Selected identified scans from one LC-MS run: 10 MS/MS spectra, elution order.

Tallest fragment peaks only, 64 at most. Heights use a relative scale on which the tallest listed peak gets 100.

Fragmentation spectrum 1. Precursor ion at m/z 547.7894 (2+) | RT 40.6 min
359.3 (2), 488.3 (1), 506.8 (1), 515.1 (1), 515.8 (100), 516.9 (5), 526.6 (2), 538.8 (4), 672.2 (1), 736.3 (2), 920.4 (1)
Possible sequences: {"[TMT6plex]-TM[Oxidation]EEIAR": 0.90}
PTMs: a TMT 6/10/11-plex tag on the N-terminus and oxidation on M2
Theoretical neutral mass: 1093.5641 Da
Fragment ions: {"538.8": "precursor-H2O^2", "359.3": "y3", "736.3": "b4", "920.4": "b6"}

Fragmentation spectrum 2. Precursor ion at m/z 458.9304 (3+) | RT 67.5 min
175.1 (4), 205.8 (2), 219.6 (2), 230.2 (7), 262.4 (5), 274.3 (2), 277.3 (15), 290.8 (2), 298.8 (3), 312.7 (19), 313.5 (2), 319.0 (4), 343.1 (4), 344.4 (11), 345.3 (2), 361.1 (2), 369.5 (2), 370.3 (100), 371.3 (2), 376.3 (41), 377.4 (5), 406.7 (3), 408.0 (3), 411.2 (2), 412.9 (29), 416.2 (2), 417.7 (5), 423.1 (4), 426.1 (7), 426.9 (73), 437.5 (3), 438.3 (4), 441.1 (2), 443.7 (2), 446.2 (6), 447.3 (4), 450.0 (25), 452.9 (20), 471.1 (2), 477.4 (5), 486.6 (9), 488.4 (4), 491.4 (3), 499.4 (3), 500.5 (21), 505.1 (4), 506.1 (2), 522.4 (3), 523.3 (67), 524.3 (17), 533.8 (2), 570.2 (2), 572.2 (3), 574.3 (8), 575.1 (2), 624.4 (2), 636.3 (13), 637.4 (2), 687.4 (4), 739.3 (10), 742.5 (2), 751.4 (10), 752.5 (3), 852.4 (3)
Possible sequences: {"[TMT6plex]-AHDADLFK[TMT6plex]": 0.99}
PTMs: a TMT 6/10/11-plex tag on the N-terminus and a TMT 6/10/11-plex tag on K8
Theoretical neutral mass: 1373.7709 Da
Fragment ions: {"370.3": "b5^2", "426.9": "b6^2", "523.3": "y2", "376.3": "y1 or y4^2", "500.5": "b7^2", "452.9": "precursor-H2O^3", "312.7": "b4^2", "524.3": "y2 13C", "277.3": "b3^2", "636.3": "y3", "739.3": "b5", "751.4": "y4", "438.3": "b2", "752.5": "y4 13C", "852.4": "b6", "624.4": "b4", "637.4": "y3 13C"}

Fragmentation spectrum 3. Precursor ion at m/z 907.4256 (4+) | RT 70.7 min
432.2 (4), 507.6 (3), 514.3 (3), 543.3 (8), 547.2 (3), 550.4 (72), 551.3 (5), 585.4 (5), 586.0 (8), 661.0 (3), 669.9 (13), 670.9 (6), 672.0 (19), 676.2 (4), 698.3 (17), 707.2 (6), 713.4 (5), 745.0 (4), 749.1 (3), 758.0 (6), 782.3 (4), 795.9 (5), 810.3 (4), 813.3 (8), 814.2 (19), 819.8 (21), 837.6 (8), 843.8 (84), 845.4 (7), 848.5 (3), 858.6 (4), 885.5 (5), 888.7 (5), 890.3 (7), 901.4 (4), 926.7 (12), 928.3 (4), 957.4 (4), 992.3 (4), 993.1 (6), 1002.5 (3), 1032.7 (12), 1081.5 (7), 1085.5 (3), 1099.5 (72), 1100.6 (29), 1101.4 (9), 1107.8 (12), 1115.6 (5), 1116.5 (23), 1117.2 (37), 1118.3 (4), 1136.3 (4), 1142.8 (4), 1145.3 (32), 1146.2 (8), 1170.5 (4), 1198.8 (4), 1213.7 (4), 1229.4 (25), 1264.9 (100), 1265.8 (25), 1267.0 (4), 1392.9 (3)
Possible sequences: {"[TMT6plex]-AAAAAQGDEAQEATEAHPDPAGPAAPTGPAEDQER": 0.99}
PTMs: a TMT 6/10/11-plex tag on the N-terminus
Theoretical neutral mass: 3625.6720 Da
Fragment ions: {"1264.9": "b25^2", "1099.5": "y10", "550.4": "y10^2", "1145.3": "b22^2", "1100.6": "y10 13C", "1229.4": "b24^2", "1116.5": "b21^2", "672.0": "b12^2", "698.3": "y14^2", "669.9": "y13^2", "926.7": "b17^2", "1032.7": "b19^2", "1107.8": "y22^2 or b21-H2O^2", "885.5": "b8", "585.4": "b5", "888.7": "y18^2", "713.4": "b6", "901.4": "y8", "1170.5": "y11", "432.2": "y3", "1213.7": "b11", "676.2": "y5", "547.2": "y4", "1002.5": "y9", "514.3": "b4", "1085.5": "b10"}

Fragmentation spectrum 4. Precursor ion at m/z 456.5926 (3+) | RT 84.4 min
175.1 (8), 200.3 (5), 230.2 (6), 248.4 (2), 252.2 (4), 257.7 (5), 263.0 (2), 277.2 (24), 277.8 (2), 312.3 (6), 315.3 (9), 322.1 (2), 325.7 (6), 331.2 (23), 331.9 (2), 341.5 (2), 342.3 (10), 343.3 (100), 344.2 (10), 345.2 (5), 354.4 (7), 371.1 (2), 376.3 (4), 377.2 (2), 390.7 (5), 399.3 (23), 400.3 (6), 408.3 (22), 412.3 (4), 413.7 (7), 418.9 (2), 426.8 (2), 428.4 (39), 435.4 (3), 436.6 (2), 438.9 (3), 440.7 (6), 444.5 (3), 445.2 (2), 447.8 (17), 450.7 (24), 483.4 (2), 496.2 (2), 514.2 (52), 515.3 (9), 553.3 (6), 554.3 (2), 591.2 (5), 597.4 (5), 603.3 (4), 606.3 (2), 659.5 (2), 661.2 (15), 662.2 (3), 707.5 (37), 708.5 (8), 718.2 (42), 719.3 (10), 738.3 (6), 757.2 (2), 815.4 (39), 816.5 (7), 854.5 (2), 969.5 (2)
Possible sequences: {"[TMT6plex]-LLPPGFDSHR": 0.99}
PTMs: a TMT 6/10/11-plex tag on the N-terminus
Theoretical neutral mass: 1366.7560 Da
Fragment ions: {"343.3": "b1", "514.2": "y4", "718.2": "y6", "428.4": "a2", "815.4": "y7", "707.5": "b5", "277.2": "b3^2", "450.7": "precursor-H2O^3", "399.3": "y3", "331.2": "y5^2", "408.3": "y7^2", "447.8": "y8-H2O^2", "661.2": "y5", "719.3": "y6 13C", "515.3": "y4 13C", "315.3": "a1", "708.5": "b5 13C", "175.1": "y1", "816.5": "y7 13C", "354.4": "b5^2", "400.3": "y3 13C", "312.3": "y2", "597.4": "b9^2", "662.2": "y5 13C", "854.5": "b6", "969.5": "b7"}

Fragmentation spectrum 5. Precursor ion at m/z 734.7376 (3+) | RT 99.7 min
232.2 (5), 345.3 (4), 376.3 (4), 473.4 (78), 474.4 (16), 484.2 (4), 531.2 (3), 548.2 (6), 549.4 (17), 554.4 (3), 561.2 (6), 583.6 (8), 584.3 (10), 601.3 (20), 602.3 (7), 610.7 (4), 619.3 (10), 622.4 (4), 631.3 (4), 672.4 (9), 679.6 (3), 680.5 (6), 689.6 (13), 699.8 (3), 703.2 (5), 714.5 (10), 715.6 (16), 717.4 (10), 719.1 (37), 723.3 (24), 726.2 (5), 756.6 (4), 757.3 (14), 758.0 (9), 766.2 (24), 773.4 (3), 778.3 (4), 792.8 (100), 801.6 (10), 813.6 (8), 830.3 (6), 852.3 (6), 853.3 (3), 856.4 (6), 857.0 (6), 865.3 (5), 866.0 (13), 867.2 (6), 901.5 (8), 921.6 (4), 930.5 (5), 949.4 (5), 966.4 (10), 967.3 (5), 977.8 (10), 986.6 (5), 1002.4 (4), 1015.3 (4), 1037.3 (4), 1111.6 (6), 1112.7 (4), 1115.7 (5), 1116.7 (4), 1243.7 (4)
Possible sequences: {"[TMT6plex]-VNNC[Carbamidomethyl]LATLQDATAQPK[TMT6plex]": 0.99}
PTMs: a TMT 6/10/11-plex tag on the N-terminus, carbamidomethylation on C4 and a TMT 6/10/11-plex tag on K16
Theoretical neutral mass: 2201.1880 Da
Fragment ions: {"792.8": "b13-H2O^2", "473.4": "y2", "766.2": "b12^2", "601.3": "y3 or y9^2", "549.4": "b8-H2O^2", "474.4": "y2 13C", "715.6": "b11^2", "801.6": "b13^2", "584.3": "y3-NH3", "717.4": "b4", "672.4": "y4", "901.5": "b6", "830.3": "b5", "1115.7": "b8", "1002.4": "b7", "1116.7": "b8 13C", "376.3": "y1", "1243.7": "b9", "622.4": "b9^2", "773.4": "y5"}

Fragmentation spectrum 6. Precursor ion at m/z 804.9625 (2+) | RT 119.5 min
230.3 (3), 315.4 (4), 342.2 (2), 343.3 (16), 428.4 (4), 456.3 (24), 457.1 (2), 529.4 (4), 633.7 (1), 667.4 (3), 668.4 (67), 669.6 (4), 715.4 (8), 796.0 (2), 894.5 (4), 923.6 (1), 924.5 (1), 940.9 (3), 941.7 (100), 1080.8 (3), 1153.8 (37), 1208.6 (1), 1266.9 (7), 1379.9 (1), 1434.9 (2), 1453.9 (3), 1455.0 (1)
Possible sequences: {"[TMT6plex]-LIPDPEGEQLLR": 0.99}
PTMs: a TMT 6/10/11-plex tag on the N-terminus
Theoretical neutral mass: 1607.9086 Da
Fragment ions: {"941.7": "y8", "668.4": "b4", "1153.8": "y10", "456.3": "b2", "343.3": "b1", "715.4": "y6", "315.4": "a1", "894.5": "b6", "428.4": "a2", "529.4": "y4", "1080.8": "b8", "796.0": "precursor-H2O^2", "1434.9": "b11", "924.5": "y8-NH3", "1208.6": "b9"}

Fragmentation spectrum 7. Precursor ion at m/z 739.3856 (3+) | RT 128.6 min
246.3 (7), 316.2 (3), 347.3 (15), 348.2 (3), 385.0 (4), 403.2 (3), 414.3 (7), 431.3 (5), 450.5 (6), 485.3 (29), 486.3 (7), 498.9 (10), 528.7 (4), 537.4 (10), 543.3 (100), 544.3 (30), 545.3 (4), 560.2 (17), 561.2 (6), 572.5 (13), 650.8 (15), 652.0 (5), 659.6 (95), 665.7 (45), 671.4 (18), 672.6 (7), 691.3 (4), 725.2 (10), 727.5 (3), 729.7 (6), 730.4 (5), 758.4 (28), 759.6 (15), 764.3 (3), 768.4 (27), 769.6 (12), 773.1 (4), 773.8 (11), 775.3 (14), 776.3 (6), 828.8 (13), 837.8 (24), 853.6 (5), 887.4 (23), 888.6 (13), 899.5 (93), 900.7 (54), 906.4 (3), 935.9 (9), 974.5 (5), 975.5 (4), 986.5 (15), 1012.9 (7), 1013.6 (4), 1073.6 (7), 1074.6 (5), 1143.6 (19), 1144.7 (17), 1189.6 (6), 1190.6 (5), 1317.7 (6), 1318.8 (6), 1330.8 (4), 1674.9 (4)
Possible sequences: {"[TMT6plex]-IAAPGEMPFWESQPVTAR": 0.99}
PTMs: a TMT 6/10/11-plex tag on the N-terminus
Theoretical neutral mass: 2215.1299 Da
Fragment ions: {"543.3": "y5", "659.6": "y11^2", "899.5": "b7", "665.7": "b10^2", "544.3": "y5 13C", "485.3": "b3", "758.4": "y7", "768.4": "b6", "837.8": "b13^2", "887.4": "y8", "1143.6": "b9", "671.4": "y6", "1144.7": "b9 13C", "650.8": "y11-NH3^2 or y11-H2O^2", "347.3": "y3", "888.6": "y8 13C", "572.5": "b9^2", "769.6": "b6 13C", "773.8": "b12^2", "537.4": "y9^2", "725.2": "y12^2", "498.9": "b8^2", "935.9": "b15^2", "486.3": "b3 13C", "246.3": "y2", "1073.6": "y9", "414.3": "b2", "1317.7": "y11", "1318.8": "y11 13C", "1074.6": "y9 13C", "764.3": "b12-H2O^2"}

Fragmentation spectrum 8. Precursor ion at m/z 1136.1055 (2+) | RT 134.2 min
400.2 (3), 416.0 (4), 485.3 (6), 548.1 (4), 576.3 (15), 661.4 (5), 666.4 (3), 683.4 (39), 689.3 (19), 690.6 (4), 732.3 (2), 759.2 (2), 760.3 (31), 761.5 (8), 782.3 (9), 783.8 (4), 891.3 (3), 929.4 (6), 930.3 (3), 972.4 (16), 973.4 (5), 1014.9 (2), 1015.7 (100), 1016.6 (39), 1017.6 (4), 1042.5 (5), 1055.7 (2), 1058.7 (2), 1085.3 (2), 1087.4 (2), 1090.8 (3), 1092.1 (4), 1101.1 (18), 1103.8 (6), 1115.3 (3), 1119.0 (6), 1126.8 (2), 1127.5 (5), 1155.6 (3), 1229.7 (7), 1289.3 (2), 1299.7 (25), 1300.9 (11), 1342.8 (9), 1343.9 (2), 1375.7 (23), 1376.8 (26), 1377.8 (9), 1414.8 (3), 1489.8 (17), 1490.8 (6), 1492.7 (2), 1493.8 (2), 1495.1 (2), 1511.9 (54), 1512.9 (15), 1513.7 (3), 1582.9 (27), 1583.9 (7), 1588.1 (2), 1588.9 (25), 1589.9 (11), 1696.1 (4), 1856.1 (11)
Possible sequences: {"[TMT6plex]-SVC[Carbamidomethyl]IAPDSGLLFVPGEQPR": 0.99}
PTMs: a TMT 6/10/11-plex tag on the N-terminus and carbamidomethylation on C3
Theoretical neutral mass: 2270.1932 Da
Fragment ions: {"1511.9": "y14", "683.4": "y6", "760.3": "b5", "1582.9": "y15", "1588.9": "b13", "1299.7": "y12", "689.3": "b4", "1489.8": "b12", "972.4": "b7", "576.3": "b3", "1512.9": "y14 13C", "1856.1": "y17", "1300.9": "y12 13C", "1589.9": "b13 13C", "1342.8": "b11", "782.3": "y7", "761.5": "b5 13C", "1583.9": "y15 13C", "1229.7": "b10", "929.4": "y8", "1490.8": "b12 13C", "661.4": "a4", "973.4": "b7 13C", "1696.1": "y16", "930.3": "y8 13C", "400.2": "y3", "1414.8": "y13", "666.4": "y6-NH3", "1155.6": "y10", "1343.9": "b11 13C"}

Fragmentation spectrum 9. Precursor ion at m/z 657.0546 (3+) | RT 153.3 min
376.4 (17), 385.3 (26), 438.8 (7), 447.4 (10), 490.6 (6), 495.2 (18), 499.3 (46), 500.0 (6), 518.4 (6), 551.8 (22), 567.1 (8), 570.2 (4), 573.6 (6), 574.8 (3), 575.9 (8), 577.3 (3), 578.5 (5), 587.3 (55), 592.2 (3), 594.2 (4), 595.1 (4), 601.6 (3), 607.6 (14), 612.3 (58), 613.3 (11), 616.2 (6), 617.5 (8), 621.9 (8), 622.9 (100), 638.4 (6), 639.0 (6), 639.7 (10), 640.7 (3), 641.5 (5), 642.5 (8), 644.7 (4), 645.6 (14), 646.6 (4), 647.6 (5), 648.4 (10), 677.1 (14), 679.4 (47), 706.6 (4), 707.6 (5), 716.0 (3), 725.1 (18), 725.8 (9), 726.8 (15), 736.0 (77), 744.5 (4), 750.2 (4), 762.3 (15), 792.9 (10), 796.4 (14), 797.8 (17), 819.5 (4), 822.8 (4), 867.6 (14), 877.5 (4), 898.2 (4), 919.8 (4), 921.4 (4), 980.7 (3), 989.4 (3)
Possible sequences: {"[TMT6plex]-MVSNSQLLAALINPIR": 0.90}
PTMs: a TMT 6/10/11-plex tag on the N-terminus
Theoretical neutral mass: 1968.1393 Da
Fragment ions: {"622.9": "b10^2", "736.0": "b12^2", "612.3": "y5", "587.3": "b9^2", "679.4": "b11^2", "499.3": "y4", "385.3": "y3", "551.8": "b8^2", "867.6": "y8", "796.4": "y7", "613.3": "y5 13C", "792.9": "b13^2", "980.7": "y9", "989.4": "b7"}

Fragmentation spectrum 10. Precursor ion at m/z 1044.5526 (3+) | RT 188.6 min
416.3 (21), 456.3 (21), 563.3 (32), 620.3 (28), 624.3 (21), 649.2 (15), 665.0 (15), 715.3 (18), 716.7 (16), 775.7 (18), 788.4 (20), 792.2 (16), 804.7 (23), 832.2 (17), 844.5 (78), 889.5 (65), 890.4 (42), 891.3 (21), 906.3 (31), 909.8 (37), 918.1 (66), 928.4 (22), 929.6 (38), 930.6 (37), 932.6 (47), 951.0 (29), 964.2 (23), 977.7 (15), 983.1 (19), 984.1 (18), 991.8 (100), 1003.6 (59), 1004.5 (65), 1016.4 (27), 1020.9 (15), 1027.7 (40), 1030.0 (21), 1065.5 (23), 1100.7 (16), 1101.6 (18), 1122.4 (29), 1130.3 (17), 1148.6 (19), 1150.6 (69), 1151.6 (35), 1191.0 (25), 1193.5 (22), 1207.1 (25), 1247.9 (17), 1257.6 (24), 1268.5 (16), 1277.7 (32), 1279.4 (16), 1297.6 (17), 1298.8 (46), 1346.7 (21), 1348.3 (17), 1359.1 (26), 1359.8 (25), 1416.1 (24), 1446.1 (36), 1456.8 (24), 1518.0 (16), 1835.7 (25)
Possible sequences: {"[TMT6plex]-LPFQTISSSSPAELFFFNPATGFLQR": 0.99}
PTMs: a TMT 6/10/11-plex tag on the N-terminus
Theoretical neutral mass: 3130.6331 Da
Fragment ions: {"991.8": "b16^2", "844.5": "b14^2", "1150.6": "y10", "918.1": "b15^2", "889.5": "y8", "1003.6": "y9", "890.4": "y8 13C", "929.6": "b6", "1151.6": "y10 13C", "1277.7": "b10", "563.3": "y4", "1122.4": "b18^2", "620.3": "y5", "1359.1": "b23^2", "1065.5": "b17^2", "928.4": "y16^2", "416.3": "y3", "1346.7": "y24^2 or a11", "788.4": "b13^2 or a5", "1247.9": "b21-H2O^2", "1297.6": "y11"}

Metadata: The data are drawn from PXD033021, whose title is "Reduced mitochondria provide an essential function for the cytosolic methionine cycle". Species sampled: Paratrimastix pyriformis. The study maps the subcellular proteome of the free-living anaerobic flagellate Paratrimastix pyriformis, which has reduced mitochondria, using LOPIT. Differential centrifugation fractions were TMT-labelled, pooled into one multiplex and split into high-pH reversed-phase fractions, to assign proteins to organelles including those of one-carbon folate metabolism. Recorded for this sample: material: cells; tmt channels: differential centrifugation subcellular fractions (LOPIT). For digestion, trypsin was used. The peptide ions were fragmented by CID; the mass spectrometer was Orbitrap Fusion. Fragment masses are of low resolution, good to about 0.5 m/z.